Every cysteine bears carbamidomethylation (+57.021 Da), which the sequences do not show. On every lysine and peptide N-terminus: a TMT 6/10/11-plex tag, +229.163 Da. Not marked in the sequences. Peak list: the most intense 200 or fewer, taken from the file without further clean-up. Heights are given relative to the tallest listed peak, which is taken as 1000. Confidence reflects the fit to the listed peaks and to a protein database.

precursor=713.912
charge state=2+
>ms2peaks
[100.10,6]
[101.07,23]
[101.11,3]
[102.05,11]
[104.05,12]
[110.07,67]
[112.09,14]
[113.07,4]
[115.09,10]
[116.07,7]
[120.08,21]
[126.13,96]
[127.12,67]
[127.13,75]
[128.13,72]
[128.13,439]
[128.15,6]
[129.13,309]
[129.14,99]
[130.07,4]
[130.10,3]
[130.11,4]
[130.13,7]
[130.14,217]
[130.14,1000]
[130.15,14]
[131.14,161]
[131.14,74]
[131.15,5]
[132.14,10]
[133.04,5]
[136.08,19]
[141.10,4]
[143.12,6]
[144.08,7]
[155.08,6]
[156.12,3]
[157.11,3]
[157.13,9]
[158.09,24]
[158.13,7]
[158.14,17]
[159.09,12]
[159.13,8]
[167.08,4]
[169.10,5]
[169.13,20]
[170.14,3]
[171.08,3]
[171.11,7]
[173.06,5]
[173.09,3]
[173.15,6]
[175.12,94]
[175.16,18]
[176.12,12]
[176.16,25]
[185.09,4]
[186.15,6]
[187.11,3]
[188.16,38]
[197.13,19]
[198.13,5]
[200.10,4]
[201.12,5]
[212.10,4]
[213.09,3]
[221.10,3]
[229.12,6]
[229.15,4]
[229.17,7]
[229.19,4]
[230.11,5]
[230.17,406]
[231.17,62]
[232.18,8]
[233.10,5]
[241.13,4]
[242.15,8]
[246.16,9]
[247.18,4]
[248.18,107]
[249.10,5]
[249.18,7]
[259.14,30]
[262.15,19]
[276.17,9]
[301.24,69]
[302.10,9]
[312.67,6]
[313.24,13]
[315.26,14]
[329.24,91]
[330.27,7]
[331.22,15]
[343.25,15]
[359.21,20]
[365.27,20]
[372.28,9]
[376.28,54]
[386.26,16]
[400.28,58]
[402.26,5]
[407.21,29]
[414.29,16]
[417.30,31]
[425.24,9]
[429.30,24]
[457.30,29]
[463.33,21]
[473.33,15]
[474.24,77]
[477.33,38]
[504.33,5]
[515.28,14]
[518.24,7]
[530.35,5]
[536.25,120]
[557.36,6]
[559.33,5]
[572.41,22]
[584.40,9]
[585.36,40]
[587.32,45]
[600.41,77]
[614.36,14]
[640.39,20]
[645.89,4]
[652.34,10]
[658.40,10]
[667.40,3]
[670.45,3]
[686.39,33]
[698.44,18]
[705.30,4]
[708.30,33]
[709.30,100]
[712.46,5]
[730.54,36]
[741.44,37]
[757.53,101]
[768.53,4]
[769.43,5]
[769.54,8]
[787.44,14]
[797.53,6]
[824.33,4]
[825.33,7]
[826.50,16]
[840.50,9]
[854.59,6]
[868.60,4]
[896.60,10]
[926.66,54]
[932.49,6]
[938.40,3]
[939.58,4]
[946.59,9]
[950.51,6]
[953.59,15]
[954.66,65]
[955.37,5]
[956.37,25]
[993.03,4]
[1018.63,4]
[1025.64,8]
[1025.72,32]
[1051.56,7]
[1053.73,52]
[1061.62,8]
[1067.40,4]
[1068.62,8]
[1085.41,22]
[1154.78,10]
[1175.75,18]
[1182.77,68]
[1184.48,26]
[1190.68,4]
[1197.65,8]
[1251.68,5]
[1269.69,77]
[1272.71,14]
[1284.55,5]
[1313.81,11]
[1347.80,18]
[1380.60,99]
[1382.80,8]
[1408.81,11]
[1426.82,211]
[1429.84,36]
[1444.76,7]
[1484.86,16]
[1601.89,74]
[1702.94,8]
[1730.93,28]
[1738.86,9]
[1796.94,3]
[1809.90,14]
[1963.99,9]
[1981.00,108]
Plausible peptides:
#1 EDLVTYTK	highly likely, 90%
Monoisotopic mass: 1425.8121 Da
Bond coverage: 7 of 7
Protein: Vinculin (VCL, P18206)
Residues: 155-162
Neutral mass: 1425.809 Da
Annotated peaks:
376.28  y1
477.33  y2
640.39  y3
741.44  y4
840.50  y5
953.59  y6
1068.62  y7
359.21  b1
474.24  b2
587.32  b3
686.39  b4
787.44  b5
950.51  b6
1051.56  b7
769.43  b5-H2O
932.49  b6-H2O
331.22  a1
559.33  a3
658.40  a4
1426.82  prec
102.05  Imm-E
136.08  Imm-Y
230.17  tag ion
126.13  reporter
127.12  reporter
127.13  reporter
128.13  reporter
128.13  reporter
129.13  reporter
129.14  reporter
130.13  reporter
130.14  reporter
130.14  reporter
131.14  reporter
131.14  reporter
131.15  reporter
132.14  reporter 13C
231.17  tag ion 13C
232.18  tag ion 13C2

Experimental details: This one is from Homo sapiens. The peptides come from proteins digested with trypsin. The instrument was Q Exactive HF-X. Fragment m/z values are singly charged equivalents where a charge could be assigned, and as recorded otherwise.